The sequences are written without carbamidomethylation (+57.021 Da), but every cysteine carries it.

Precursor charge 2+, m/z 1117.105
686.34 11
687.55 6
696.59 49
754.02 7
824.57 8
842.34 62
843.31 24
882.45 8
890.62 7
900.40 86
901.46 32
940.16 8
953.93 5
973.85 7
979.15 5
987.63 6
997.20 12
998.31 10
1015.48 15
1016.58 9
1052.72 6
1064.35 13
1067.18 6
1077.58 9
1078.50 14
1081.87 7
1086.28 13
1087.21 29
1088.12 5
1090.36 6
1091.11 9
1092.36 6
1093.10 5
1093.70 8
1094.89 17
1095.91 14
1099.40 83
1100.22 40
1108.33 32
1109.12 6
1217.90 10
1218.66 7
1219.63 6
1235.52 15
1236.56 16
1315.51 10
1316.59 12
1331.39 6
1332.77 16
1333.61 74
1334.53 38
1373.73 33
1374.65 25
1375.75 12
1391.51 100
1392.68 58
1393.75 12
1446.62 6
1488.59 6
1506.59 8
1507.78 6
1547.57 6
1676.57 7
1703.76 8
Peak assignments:
1391.51 → y12
900.40 → y8
1333.61 → b12
842.34 → b8
1392.68 → y12 M+1
696.59 → y12^2
1334.53 → b12 M+1
901.46 → y8 M+1
1108.33 → prec-H2O^2
843.31 → b8 M+1
1015.48 → y9
1316.59 → b12-NH3
686.34 → y6
1315.51 → b12-H2O
1016.58 → y9 M+1
882.45 → y8-H2O
1506.59 → y13
1703.76 → b16
754.02 → y13^2
1547.57 → b14
1488.59 → y13-H2O
1446.62 → b13
1507.78 → y13 M+1
ID: KLLVGSEDYGRDLTGVQNLR
Confidence in the match: very high
Next best: none close
Mods: none
Explained intensity: 55%
Bonds covered: 7 of 19
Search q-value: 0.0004
Protein: Spectrin alpha chain, non-erythrocytic 1 (SPTAN1, Q13813)
Protein's organism: Homo sapiens
Observed mass: 2232.195 Da

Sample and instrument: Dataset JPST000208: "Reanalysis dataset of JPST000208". Sample: Homo sapiens. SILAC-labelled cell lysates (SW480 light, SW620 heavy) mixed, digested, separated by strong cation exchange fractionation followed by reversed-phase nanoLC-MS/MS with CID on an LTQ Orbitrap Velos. The sample: material: cultured cells; health: colorectal cancer; mixed cell lines: SW480 (non-metastatic) and SW620 (metastatic). The sample was digested using trypsin. What were the spectra measured on? LTQ Orbitrap Velos. The fragment scans are low resolution (about ±0.5 m/z).